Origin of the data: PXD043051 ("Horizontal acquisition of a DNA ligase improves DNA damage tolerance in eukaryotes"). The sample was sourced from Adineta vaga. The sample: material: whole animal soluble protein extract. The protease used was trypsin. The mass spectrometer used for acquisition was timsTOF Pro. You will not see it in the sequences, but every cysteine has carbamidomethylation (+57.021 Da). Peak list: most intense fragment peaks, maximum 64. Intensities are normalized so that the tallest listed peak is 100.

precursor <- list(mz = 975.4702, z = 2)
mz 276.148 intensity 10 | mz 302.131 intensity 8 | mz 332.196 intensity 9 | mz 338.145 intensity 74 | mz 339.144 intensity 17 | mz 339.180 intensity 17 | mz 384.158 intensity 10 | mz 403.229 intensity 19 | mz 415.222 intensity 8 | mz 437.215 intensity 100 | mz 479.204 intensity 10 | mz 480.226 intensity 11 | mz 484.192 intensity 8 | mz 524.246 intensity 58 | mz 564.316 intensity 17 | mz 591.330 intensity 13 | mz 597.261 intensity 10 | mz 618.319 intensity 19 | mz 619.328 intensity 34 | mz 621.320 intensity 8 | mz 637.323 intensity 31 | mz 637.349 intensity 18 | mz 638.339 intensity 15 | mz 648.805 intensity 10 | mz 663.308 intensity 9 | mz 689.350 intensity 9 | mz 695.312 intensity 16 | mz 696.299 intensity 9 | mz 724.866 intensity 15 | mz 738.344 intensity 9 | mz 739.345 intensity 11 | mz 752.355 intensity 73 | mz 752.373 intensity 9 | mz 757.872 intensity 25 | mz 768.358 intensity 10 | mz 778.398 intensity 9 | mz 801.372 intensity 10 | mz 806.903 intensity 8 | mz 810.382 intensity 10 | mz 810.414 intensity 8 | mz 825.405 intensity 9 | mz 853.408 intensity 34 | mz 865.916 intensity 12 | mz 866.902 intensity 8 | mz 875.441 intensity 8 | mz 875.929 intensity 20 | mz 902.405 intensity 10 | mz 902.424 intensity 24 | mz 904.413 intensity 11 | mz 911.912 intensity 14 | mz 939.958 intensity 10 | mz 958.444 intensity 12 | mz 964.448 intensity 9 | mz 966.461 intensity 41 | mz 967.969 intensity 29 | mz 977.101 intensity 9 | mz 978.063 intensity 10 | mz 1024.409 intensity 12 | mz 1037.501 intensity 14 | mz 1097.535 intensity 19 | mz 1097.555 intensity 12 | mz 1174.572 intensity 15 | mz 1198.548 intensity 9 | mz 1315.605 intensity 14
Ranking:
  AEHVSIDTPSHSANTANAK (confidence 99%)
Calculated monoisotopic mass: 1948.9239 Da
Precursor mass error: +1.0 ppm
Explained intensity: 56%
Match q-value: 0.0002
Order not fixed by the main ion series: P9-S10, N14-T15
Matched peaks:
437.215,b4
338.145,b3
752.355,b7
524.246,b5
966.461,p-18^2
619.328,b6-18
853.408,b8
637.323,b6
902.424,b18^2
1097.535,y11
403.229,y4
618.319,y6
1174.572,b11
1037.501,b10
648.805,y13-17^2
939.958,y18^2
801.372,b16-17^2
689.350,y7
332.196,y3
866.902,b17^2
806.903,y16^2
415.222,int. VSID
875.441,y17^2